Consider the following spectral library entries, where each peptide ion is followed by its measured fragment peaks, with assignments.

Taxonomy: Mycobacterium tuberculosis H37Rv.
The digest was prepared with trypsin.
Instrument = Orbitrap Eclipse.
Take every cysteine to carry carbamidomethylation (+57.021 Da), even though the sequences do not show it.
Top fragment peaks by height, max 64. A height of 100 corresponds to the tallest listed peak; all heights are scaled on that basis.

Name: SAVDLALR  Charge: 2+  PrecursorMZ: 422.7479
120.081	3	?
129.102	7	?
130.086	5	?
131.081	56	a2
136.076	5	?
143.118	25	AV-CO internal
145.097	8	?
147.113	10	?
157.134	11	LA-CO internal
158.093	5	y1-NH3
159.076	23	b2
169.097	5	?
171.113	11	AV internal
173.092	7	?
173.128	6	?
175.119	30	y1
183.149	5	?
185.129	8	LA internal
185.165	5	?
187.108	10	VD-CO internal
197.129	4	?
201.124	8	DL-CO internal
212.146	4	?
213.123	4	?
215.103	8	VD internal
215.139	5	?
229.119	4	DL internal
244.166	3	?
254.151	3	?
255.146	4	?
260.197	5	?
265.119	6	?
271.177	10	y2-NH3
288.203	8	y2
300.156	7	DLA internal
328.189	3	VDL internal
342.214	7	y3-NH3
357.251	13	?
358.254	20	?
359.247	29	?
399.227	3	AVDL internal
428.286	5	?
429.291	10	?
430.293	11	?
460.289	9	?
472.325	68	y4
502.299	3	?
541.335	4	?
559.349	14	?
560.343	7	?
570.331	5	y5-NH3
572.360	4	?
587.353	100	y5
603.345	5	?
630.392	5	?
659.390	4	?
671.416	3	?
672.427	18	?
673.419	27	?
686.420	63	y6
731.440	4	?
743.459	7	?
744.458	24	?
757.454	4	y7
Est. probability: 99%

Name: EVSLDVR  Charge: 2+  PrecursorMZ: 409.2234
119.049	5	?
120.081	23	?
129.102	8	?
136.076	20	?
142.123	8	?
143.118	5	?
147.113	7	?
152.107	6	?
156.102	7	?
157.133	10	?
158.092	10	y1-NH3
159.113	4	?
167.118	9	?
169.097	4	?
171.149	4	?
173.129	25	?
175.119	48	y1
183.113	27	?
187.108	4	?
187.144	19	?
191.085	11	?
192.981	6	?
197.129	15	?
199.181	6	?
201.124	100	a2
201.145	5	?
207.113	12	?
210.992	5	?
215.139	8	?
219.081	5	?
229.002	26	?
229.119	17	b2
231.098	7	?
235.109	5	?
246.156	6	?
262.148	7	?
271.028	35	?
274.188	36	y2
288.203	5	?
303.179	6	?
313.656	5	?
349.199	6	?
375.234	15	?
389.160	8	?
389.217	14	y3
390.215	5	?
402.247	13	?
406.188	17	?
474.304	24	?
501.316	16	?
502.302	6	y4
504.282	4	?
519.272	29	?
541.311	5	?
585.337	5	?
589.331	16	y5
590.311	77	?
592.310	9	?
599.347	7	?
600.381	10	?
603.348	36	?
616.344	9	?
687.412	13	?
704.395	28	?
Est. probability: 98%

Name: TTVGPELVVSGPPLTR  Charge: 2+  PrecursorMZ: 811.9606
115.087	15	?
127.087	22	?
129.103	29	?
130.087	13	?
136.076	34	?
155.082	18	?
157.098	21	?
171.150	23	?
175.120	45	y1
181.134	15	?
185.093	17	b2-H2O
203.104	10	b2
217.135	10	?
226.120	45	?
228.135	11	?
242.116	10	?
251.104	100	?
279.099	22	?
283.143	14	?
283.179	17	?
299.137	11	?
312.181	11	?
325.188	16	?
330.194	42	?
348.122	11	?
380.233	28	?
459.252	25	?
496.282	10	?
561.295	30	?
583.363	14	y5
640.386	23	y6
662.369	12	?
686.382	55	?
727.418	41	y7
741.428	12	?
787.415	14	?
797.466	10	?
801.412	33	?
802.415	34	?
826.489	56	y8
884.473	19	?
900.527	16	?
925.556	39	y9
964.479	18	?
965.476	36	?
981.522	16	?
1038.600	14	?
1089.614	17	?
1112.555	17	?
1132.611	9	?
1188.691	18	?
1208.604	13	?
1209.605	31	?
1210.615	31	?
1211.601	10	?
1263.665	22	?
1264.737	21	y12
1265.701	13	?
1266.625	19	?
1267.628	23	?
1321.774	26	y13
1322.758	11	?
1354.674	13	?
1413.791	11	?
Est. probability: 99%